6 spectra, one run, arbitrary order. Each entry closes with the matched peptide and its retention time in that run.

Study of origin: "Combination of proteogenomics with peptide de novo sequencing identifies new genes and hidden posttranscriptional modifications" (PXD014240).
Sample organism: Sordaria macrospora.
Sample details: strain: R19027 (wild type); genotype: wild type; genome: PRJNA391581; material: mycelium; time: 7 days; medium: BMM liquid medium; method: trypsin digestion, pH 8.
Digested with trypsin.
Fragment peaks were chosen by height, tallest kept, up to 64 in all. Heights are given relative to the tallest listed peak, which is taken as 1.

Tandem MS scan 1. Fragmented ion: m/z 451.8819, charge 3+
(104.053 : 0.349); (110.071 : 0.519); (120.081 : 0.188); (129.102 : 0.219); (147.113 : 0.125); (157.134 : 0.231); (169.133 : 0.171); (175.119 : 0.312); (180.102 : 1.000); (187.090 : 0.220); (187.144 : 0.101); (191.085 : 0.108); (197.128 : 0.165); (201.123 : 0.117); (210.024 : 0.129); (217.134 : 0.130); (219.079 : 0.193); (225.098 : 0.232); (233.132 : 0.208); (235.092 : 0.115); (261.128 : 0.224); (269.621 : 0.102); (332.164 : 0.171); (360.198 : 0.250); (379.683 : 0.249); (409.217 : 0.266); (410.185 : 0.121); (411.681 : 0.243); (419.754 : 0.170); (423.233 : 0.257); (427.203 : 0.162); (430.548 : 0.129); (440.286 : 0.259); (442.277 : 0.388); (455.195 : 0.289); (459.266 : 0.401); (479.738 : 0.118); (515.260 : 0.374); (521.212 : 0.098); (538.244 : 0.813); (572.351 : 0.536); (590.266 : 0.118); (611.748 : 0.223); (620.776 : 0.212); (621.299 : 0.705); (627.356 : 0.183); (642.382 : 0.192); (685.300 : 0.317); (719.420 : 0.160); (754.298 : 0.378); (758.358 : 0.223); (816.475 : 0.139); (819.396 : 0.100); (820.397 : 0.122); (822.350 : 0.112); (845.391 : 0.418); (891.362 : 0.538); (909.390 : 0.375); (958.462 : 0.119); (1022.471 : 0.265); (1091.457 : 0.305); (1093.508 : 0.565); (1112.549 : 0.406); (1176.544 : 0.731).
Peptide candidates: {"IM[+15.9949]ALSHM[+15.9949]DTFR": "almost certain"}
Fragment assignments: [(175.119, "y1 +R"), (423.233, "y3 +TF"), (685.300, "y5 +M[+15.9949]D"), (822.350, "y6 +H"), (411.681, "y6++"), (909.390, "y7 +S"), (455.195, "y7++"), (1022.471, "y8 +L"), (1093.508, "y9 +A"), (620.776, "y10++ +M[+15.9949]"), (261.128, "b2 +IM[+15.9949]"), (332.164, "b3 +A"), (590.266, "b10++"), (621.299, "y5-CH4SO"), (758.358, "y6-CH4SO"), (379.683, "y6-CH4SO++"), (845.391, "y7-CH4SO"), (891.362, "y7-H2O"), (538.244, "y9-H2O++"), (1176.544, "y10-CH4SO"), (197.128, "b2-CH4SO"), (233.132, "a2"), (430.548, "parent-CH4SO+++"), (409.217, "internal ALSH"), (104.053, "imm. M"), (110.071, "imm. H"), (120.081, "imm. F")]
Probably mixed in: HSANQPFLVGQR [z=3] - b2 225.098, y3 360.198, y4 459.266, y5 572.351, y6 719.420, y7 816.475
Elution time: 21.5 minutes

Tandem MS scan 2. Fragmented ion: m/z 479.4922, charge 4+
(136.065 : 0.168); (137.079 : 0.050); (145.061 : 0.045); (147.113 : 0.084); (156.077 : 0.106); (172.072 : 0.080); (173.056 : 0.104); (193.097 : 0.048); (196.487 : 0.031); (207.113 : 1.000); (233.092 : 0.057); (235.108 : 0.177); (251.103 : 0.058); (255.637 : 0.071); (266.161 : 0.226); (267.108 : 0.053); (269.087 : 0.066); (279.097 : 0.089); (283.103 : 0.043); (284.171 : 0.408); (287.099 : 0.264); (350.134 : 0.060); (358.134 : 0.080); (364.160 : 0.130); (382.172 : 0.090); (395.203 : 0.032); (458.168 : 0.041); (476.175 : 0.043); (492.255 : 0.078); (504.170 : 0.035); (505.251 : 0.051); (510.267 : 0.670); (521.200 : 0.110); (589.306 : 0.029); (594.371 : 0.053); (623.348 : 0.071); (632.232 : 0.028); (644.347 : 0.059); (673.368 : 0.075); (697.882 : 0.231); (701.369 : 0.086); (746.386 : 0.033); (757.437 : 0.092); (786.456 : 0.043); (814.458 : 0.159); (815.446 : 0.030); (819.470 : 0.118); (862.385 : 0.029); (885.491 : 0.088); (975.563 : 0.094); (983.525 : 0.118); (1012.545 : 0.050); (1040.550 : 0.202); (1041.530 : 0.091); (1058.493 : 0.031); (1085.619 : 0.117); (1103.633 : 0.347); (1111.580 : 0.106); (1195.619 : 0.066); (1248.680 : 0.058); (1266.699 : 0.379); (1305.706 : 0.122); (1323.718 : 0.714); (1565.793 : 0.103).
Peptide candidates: {"AYDGNAGYQRPVLPEHK": "almost certain"}
Fragment assignments: [(147.113, "y1 +K"), (284.171, "y2 +H"), (207.113, "y3++ +E"), (510.267, "y4 +P"), (255.637, "y4++"), (623.348, "y5 +L"), (819.470, "y7 +PV"), (975.563, "y8 +R"), (1103.633, "y9 +Q"), (1266.699, "y10 +Y"), (1323.718, "y11 +G"), (697.882, "y12++ +A"), (235.108, "b2 +AY"), (350.134, "b3 +D"), (521.200, "b5 +GN"), (266.161, "y2-H2O"), (395.203, "y3-H2O"), (492.255, "y4-H2O"), (1085.619, "y9-H2O"), (1248.680, "y10-H2O"), (1305.706, "y11-H2O"), (746.386, "y13-NH3++"), (504.170, "b5-NH3"), (632.232, "b7-NH3"), (145.061, "internal DG-CO"), (172.072, "internal GN"), (173.056, "internal DG"), (251.103, "internal YD-CO"), (267.108, "internal EH"), (279.097, "internal YD"), (287.099, "internal DGN"), (358.134, "internal DGNA"), (364.160, "internal PEH"), (505.251, "internal GYQR"), (673.368, "internal PVLPEH")]
Elution time: 22.1 minutes

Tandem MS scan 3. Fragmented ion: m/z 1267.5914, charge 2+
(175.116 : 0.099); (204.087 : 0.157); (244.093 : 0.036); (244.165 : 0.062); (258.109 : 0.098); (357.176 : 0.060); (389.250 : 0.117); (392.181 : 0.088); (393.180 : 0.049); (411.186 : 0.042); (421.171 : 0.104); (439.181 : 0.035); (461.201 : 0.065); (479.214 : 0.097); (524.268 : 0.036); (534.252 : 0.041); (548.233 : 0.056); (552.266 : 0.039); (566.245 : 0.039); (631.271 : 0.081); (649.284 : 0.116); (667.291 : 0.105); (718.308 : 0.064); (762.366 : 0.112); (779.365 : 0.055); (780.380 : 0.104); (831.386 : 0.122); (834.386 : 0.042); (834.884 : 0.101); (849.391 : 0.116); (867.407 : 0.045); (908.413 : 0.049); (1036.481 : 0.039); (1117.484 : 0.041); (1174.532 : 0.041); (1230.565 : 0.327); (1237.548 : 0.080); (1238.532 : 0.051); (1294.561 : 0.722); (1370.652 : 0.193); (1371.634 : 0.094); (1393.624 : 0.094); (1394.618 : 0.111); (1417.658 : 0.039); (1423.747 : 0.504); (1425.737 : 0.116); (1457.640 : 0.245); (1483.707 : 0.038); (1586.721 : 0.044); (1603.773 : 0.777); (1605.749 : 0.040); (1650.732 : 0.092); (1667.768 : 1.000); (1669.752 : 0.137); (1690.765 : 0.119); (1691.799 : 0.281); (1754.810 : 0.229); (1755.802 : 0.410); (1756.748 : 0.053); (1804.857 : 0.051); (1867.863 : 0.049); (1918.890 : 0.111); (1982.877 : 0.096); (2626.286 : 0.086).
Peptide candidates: {"TSSYLDLSPLYGSNQEM[+15.9949]QDTIR": "almost certain"}
Fragment assignments: [(175.116, "y1 +R"), (389.250, "y3 +TI"), (779.365, "y6 +M[+15.9949]QD"), (908.413, "y7 +E"), (1036.481, "y8 +Q"), (1237.548, "y10 +SN"), (1294.561, "y11 +G"), (1457.640, "y12 +Y"), (1667.768, "y14 +PL"), (834.386, "y14++"), (1754.810, "y15 +S"), (1867.863, "y16 +L"), (439.181, "b4"), (552.266, "b5 +L"), (667.291, "b6 +D"), (780.380, "b7 +L"), (867.407, "b8 +S"), (1755.802, "b16"), (1230.565, "y11-CH4SO"), (1393.624, "y12-CH4SO"), (1603.773, "y14-CH4SO"), (1650.732, "y14-NH3"), (258.109, "b3-H2O"), (421.171, "b4-H2O"), (534.252, "b5-H2O"), (649.284, "b6-H2O"), (762.366, "b7-H2O"), (849.391, "b8-H2O"), (411.186, "a4"), (524.268, "a5"), (244.093, "internal QD"), (392.181, "internal YLD"), (479.214, "internal SYLD"), (1394.618, "y12-CH4SO isotope")]
Elution time: 69.5 minutes

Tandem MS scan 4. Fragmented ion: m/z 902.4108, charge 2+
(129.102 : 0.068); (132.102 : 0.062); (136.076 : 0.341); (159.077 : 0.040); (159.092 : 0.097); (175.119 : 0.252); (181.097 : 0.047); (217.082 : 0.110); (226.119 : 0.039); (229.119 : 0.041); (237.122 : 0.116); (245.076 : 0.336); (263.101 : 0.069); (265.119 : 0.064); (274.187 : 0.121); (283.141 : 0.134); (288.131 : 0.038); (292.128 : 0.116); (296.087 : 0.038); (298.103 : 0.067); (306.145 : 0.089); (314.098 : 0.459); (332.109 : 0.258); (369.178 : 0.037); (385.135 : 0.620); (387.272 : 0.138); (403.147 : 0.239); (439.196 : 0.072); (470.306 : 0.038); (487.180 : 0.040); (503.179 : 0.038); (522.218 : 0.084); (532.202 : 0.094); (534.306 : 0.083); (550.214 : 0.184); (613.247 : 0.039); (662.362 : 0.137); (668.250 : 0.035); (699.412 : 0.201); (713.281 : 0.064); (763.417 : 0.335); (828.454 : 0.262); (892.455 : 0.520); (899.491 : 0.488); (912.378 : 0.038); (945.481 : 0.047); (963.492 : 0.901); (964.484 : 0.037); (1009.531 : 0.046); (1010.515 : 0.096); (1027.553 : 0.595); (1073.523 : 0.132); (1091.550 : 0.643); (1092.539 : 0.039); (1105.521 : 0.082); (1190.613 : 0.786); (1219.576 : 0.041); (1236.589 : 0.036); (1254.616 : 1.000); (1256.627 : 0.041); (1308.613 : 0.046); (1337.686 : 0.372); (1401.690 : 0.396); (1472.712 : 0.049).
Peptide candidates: {"DESAFYQAETQM[+15.9949]LVR": "almost certain"}
Fragment assignments: [(175.119, "y1 +R"), (274.187, "y2 +V"), (387.272, "y3 +L"), (534.306, "y4 +M[+15.9949]"), (662.362, "y5 +Q"), (763.417, "y6 +T"), (892.455, "y7 +E"), (963.492, "y8 +A"), (1091.550, "y9 +Q"), (1254.616, "y10 +Y"), (1401.690, "y11 +F"), (1472.712, "y12 +A"), (245.076, "b2 +DE"), (332.109, "b3 +S"), (403.147, "b4 +A"), (550.214, "b5 +F"), (713.281, "b6 +Y"), (912.378, "b8 +QA"), (470.306, "y4-CH4SO"), (699.412, "y6-CH4SO"), (828.454, "y7-CH4SO"), (899.491, "y8-CH4SO"), (945.481, "y8-H2O"), (1027.553, "y9-CH4SO"), (1190.613, "y10-CH4SO"), (1337.686, "y11-CH4SO"), (314.098, "b3-H2O"), (385.135, "b4-H2O"), (532.202, "b5-H2O"), (217.082, "a2"), (522.218, "a5"), (159.077, "internal SA"), (292.128, "internal YQ"), (306.145, "internal SAF"), (439.196, "internal FYQ"), (136.076, "imm. Y")]
Elution time: 61.6 minutes

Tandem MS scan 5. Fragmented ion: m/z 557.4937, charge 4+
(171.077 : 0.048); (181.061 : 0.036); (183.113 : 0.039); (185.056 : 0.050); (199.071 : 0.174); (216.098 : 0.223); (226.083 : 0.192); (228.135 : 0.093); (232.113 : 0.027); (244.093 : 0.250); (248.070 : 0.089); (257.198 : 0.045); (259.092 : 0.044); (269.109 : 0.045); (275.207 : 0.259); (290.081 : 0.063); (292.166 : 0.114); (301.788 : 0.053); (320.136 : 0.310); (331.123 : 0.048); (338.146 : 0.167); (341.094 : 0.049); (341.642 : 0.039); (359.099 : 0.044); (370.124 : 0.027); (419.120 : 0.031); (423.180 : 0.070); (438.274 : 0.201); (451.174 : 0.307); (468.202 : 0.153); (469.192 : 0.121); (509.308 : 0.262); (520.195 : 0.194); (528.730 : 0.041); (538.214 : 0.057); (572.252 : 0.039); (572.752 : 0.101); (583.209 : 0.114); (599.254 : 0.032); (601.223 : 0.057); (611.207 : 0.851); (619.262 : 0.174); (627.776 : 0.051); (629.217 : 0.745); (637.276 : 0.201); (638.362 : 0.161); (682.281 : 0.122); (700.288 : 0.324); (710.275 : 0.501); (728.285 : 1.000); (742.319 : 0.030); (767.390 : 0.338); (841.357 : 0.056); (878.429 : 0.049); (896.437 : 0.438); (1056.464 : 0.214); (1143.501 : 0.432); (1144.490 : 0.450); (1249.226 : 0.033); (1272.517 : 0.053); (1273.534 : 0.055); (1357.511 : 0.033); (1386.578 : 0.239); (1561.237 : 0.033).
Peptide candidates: {"EAHMC[+57.0215]VLNESC[+57.0215]EEEAYKK": "almost certain"}
Fragment assignments: [(275.207, "y2 +KK"), (438.274, "y3 +Y"), (509.308, "y4 +A"), (638.362, "y5 +E"), (767.390, "y6 +E"), (896.437, "y7 +E"), (1056.464, "y8 +C[+57.0215]"), (528.730, "y8++"), (1143.501, "y9 +S"), (572.252, "y9++"), (1386.578, "y11 +NE"), (338.146, "b3 +EAH"), (469.192, "b4 +M"), (629.217, "b5 +C[+57.0215]"), (728.285, "b6 +V"), (841.357, "b7 +L"), (257.198, "y2-H2O"), (878.429, "y7-H2O"), (627.776, "y10-H2O++"), (320.136, "b3-H2O"), (451.174, "b4-H2O"), (611.207, "b5-H2O"), (710.275, "b6-H2O"), (601.223, "a5"), (700.288, "a6"), (216.098, "internal NE-CO"), (226.083, "internal NE-H2O"), (228.135, "internal LN"), (244.093, "internal NE"), (248.070, "internal SC[+57.0215]"), (259.092, "internal EE"), (269.109, "internal HM"), (290.081, "internal C[+57.0215]E"), (292.166, "internal YK"), (331.123, "internal NES"), (419.120, "internal C[+57.0215]EE")]
Elution time: 24.2 minutes

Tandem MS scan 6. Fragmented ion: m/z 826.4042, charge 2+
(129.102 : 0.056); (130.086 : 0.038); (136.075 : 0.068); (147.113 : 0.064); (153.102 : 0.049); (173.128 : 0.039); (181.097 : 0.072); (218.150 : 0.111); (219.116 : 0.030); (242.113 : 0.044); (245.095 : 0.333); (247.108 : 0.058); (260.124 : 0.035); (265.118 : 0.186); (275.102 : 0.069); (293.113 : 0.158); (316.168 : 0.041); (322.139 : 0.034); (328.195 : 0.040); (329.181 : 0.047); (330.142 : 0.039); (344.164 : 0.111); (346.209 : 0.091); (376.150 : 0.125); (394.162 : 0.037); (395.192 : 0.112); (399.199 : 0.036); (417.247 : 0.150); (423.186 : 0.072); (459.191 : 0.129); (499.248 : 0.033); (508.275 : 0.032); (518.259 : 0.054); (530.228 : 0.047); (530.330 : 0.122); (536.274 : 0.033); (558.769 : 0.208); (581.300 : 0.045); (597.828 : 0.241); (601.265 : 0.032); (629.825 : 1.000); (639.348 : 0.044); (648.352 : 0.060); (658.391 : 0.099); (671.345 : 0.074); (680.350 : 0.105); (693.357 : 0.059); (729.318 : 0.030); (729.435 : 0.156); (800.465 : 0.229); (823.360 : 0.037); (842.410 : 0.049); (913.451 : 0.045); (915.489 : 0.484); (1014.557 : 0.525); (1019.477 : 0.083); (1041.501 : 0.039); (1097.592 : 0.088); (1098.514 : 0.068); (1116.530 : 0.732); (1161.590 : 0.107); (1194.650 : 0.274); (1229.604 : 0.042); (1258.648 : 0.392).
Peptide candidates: {"EYTPM[+15.9949]VDAAQLAQAK": "almost certain"}
Fragment assignments: [(147.113, "y1 +K"), (218.150, "y2 +A"), (346.209, "y3 +Q"), (417.247, "y4 +A"), (530.330, "y5 +L"), (658.391, "y6 +Q"), (800.465, "y8 +AA"), (915.489, "y9 +D"), (1014.557, "y10 +V"), (1161.590, "y11 +M[+15.9949]"), (581.300, "y11++"), (1258.648, "y12 +P"), (629.825, "y12++"), (680.350, "y13++ +T"), (293.113, "b2 +EY"), (394.162, "b3 +T"), (129.102, "y1-H2O"), (130.086, "y1-NH3"), (328.195, "y3-H2O"), (329.181, "y3-NH3"), (1097.592, "y11-CH4SO"), (1194.650, "y12-CH4SO"), (597.828, "y12-CH4SO++"), (648.352, "y13-CH4SO++"), (671.345, "y13-H2O++"), (275.102, "b2-H2O"), (376.150, "b3-H2O"), (265.118, "a2"), (245.095, "internal PM[+15.9949]"), (344.164, "internal PM[+15.9949]V"), (459.191, "internal PM[+15.9949]VD"), (530.228, "internal PM[+15.9949]VDA"), (601.265, "internal PM[+15.9949]VDAA"), (136.075, "imm. Y")]
Elution time: 46.2 minutes